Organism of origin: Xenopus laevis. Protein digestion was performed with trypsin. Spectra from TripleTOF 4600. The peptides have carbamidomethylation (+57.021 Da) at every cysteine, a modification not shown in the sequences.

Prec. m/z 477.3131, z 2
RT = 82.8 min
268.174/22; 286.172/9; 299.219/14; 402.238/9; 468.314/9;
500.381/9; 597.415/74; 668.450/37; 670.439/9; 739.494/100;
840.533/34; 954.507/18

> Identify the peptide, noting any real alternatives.
LTAAPVLIR (confidence 0.99)

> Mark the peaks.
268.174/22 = ?; 286.172/9 = b3; 299.219/14 = ?; 402.238/9 = ?; 468.314/9 = parent-H2O^2+;
500.381/9 = ?; 597.415/74 = y5; 668.450/37 = y6; 670.439/9 = ?; 739.494/100 = y7;
840.533/34 = y8; 954.507/18 = ?

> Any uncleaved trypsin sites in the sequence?
No, none.

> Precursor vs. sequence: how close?
The calculated m/z is 477.3108, so the error is +4.9 ppm.